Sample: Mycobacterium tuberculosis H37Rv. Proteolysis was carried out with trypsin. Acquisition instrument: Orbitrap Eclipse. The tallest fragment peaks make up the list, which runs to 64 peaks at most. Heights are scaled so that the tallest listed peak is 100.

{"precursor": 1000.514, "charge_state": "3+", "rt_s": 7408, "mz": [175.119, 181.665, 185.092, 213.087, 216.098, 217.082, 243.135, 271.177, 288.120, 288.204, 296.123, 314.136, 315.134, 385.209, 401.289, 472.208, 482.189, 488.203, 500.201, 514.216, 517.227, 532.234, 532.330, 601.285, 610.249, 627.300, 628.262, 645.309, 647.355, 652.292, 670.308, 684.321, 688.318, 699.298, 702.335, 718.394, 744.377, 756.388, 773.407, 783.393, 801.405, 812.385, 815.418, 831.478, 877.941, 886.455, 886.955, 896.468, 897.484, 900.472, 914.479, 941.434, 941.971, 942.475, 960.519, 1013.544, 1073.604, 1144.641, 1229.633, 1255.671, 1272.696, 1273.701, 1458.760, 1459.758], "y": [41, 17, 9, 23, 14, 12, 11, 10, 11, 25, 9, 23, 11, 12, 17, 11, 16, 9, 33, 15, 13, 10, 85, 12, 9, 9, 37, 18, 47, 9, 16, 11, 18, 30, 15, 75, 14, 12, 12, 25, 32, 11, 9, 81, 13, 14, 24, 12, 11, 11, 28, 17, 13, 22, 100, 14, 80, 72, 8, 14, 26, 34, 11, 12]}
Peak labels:
175.119 y1
288.204 y2
401.289 y3
532.330 y4
647.355 y5
718.394 y6
831.478 y7
960.519 y8
1073.604 y9
1144.641 y10
1272.696 y11
1458.760 y13
886.455 y16++
385.209 b4
601.285 b6
688.318 b7
801.405 b8
914.479 b9
1013.544 b10
271.177 y2-NH3
1255.671 y11-NH3
877.941 y16-NH3++
941.971 y17-NH3++
670.308 b7-H2O
783.393 b8-H2O
896.468 b9-H2O
773.407 a8
185.092 int(PD-CO)
213.087 int(PD)
216.098 int(SQ)
217.082 int(DT)
243.135 int(LE)
288.120 int(TGE)
296.123 int(PDT-H2O)
314.136 int(PDT)
500.201 int(PDTGE)
628.262 int(PDTGEQ)
886.955 y16++ iso1
942.475 y17-NH3++ iso1
1273.701 y11 iso1
1459.758 y13 iso1
Best match: LGVDTDSLLVSQPDTGEQALEIADMLIR
ID confidence: 99%
Monoisotopic mass: 2998.5169 Da | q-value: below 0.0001 | Neutral mass: 2998.520 Da | Order taken from the database: L1-D4, T5-D6, S11-Q12, P13-T15, G16-E17